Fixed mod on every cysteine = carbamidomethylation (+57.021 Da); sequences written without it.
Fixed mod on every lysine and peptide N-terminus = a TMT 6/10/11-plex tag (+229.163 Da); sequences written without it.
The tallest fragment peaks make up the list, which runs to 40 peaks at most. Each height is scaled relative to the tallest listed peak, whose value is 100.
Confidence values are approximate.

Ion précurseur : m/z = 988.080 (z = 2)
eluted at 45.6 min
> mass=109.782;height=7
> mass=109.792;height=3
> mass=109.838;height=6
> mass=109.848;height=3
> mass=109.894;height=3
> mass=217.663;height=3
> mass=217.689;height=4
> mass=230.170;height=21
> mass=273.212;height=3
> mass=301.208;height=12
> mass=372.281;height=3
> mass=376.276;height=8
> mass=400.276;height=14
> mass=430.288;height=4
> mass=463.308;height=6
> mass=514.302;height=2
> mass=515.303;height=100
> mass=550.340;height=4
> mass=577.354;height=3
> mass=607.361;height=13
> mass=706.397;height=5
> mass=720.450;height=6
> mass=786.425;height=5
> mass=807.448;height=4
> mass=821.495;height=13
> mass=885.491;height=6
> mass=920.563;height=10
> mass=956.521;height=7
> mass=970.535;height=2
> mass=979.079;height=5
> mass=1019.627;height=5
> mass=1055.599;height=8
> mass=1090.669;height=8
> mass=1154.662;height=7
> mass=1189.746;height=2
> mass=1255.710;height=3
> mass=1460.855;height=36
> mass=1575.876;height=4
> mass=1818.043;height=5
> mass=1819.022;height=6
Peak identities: y1 +K (376.276) | y2 +S (463.308) | y3 +S (550.340) | y4 +G (607.361) | y5 +L (720.450) | y6 +T (821.495) | y7 +V (920.563) | y8 +V (1019.627) | y9 +A (1090.669) | y10 +V (1189.746) | y13 +PSS (1460.855) | y14 +D (1575.876) | b1 +A (301.208) | b2 +V (400.276) | b3 +D (515.303) | b6 +PSS (786.425) | b7 +V (885.491) | b8 +A (956.521) | b9 +V (1055.599) | b10 +V (1154.662) | b11 +T (1255.710) | a1 (273.212) | a2 (372.281) | precursor-H2O^2+ (979.079) | tag ion (230.170)
Best hit: AVDPSSVAVVTLGSSK
Confidence: 99%
Formula: C81[13C]8H153N19[15N]2O28
Bond coverage: 13 of 15
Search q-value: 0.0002
Protein: Nuclear pore membrane glycoprotein 210 (Nup210, P11654)
Measured neutral mass: 1974.145 Da
Residues whose order the peaks leave open: P4-S6

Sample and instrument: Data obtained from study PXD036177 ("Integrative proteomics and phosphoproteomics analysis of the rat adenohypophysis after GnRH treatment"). The sample was prepared from Rattus norvegicus. Sample details: material: adenohypophysis; multiplexed conditions: negative control and GnRH (gonadorelin) treated. Proteolytic enzyme: trypsin. Note that the data were acquired on Q Exactive HF with HCD fragmentation.